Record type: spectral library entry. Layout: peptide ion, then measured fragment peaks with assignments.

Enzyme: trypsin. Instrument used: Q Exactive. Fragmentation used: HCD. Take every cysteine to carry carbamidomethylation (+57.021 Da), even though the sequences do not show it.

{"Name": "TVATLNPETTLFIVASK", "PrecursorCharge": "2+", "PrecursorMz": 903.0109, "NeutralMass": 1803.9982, "moz": [201.12, 173.13, 1205.68, 129.10, 355.20, 272.16, 689.35, 136.08, 175.12, 215.14, 305.18, 187.14, 939.49, 173.09, 664.40, 178.05, 373.21, 404.25, 254.15, 802.44, 456.26, 234.15, 328.15, 268.17, 228.13, 197.13, 979.59, 227.10, 945.52, 130.09, 147.11, 159.09, 517.34, 185.17, 671.34, 310.14, 564.31, 243.13, 138.06, 332.22, 210.03, 542.28, 411.19, 199.11, 216.10, 369.21, 638.32, 878.54, 1319.73, 362.21, 349.15, 784.42, 1109.61, 217.08, 893.47, 329.18, 143.12, 524.27, 233.17, 183.15, 183.11, 450.27, 155.08, 1563.82], "i": [100, 95, 74, 47, 45, 43, 41, 40, 39, 34, 32, 32, 31, 27, 25, 25, 25, 23, 23, 21, 21, 20, 20, 20, 19, 19, 19, 18, 18, 17, 17, 17, 17, 17, 16, 15, 15, 15, 15, 14, 14, 14, 13, 13, 12, 12, 12, 11, 11, 11, 11, 11, 11, 11, 11, 11, 11, 11, 11, 11, 11, 10, 10, 10], "label": ["b2+", "a2+", "y11+", "y1-H2O+", "b4-H2O+", "b3+", "int. PETTLF", "", "", "int. TL", "y3+", "int. TL-CO", "", "int. AT", "y6+", "", "b4+", "y4+", "b3-H2O+", "", "", "y2+", "int. PET", "", "int. LN", "int. TL-H2O", "y9+", "int. PE", "", "y1-NH3+", "y1+", "", "y5+", "", "", "int. PET-H2O", "", "", "", "", "", "int. PETTL", "", "int. PE-CO", "", "", "", "y8+", "y12+", "int. TLF", "", "", "", "", "", "int. TLN", "", "", "", "", "b2-H2O+", "", "int. AT-H2O", ""]}
Confidence in the match: secure

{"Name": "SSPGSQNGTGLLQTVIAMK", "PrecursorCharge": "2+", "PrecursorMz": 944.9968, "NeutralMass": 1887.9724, "moz": [480.25, 233.06, 691.29, 928.30, 349.19, 147.11, 462.28, 278.15, 734.29, 523.26, 885.29, 155.08, 903.53, 242.11, 858.46, 230.19, 370.17, 1073.64, 568.79, 662.39, 210.03, 857.96, 453.24, 484.22, 352.16, 136.08, 561.34, 849.45, 130.09, 1345.75, 178.05, 1231.72, 675.27, 212.10, 224.10, 790.45, 812.39, 618.33, 1174.69, 242.15, 259.14, 248.20, 577.80, 251.07, 1136.57, 908.45, 216.10, 232.21, 201.12, 925.48, 228.13, 175.12, 467.19, 325.19, 204.13, 311.17, 717.26, 186.12, 795.37, 1118.55, 173.13, 585.27, 385.25, 624.27], "i": [100, 28, 22, 18, 17, 13, 12, 12, 9, 9, 8, 8, 7, 7, 7, 7, 6, 6, 6, 6, 6, 6, 6, 5, 5, 5, 5, 5, 4, 4, 4, 4, 4, 4, 4, 4, 4, 4, 4, 4, 4, 3, 3, 3, 3, 3, 3, 3, 3, 3, 3, 3, 3, 2, 2, 2, 2, 2, 2, 2, 2, 2, 2, 2], "label": ["", "", "", "", "y3+", "y1+", "y4+", "y2+", "", "", "", "", "y8+", "int. SPG", "y17++ M+1", "", "int. PGSQ", "y10+", "", "y6+", "", "y17++", "", "int. PGSQN", "", "", "y5+", "y17-NH3++", "y1-NH3+", "y13+", "", "y12+", "", "", "int. SPG-H2O", "y7+", "", "", "y11+", "", "", "", "", "", "", "", "int. GTG", "", "", "", "", "", "", "", "", "", "", "", "", "", "", "", "int. TGLL", ""]}
Confidence in the match: secure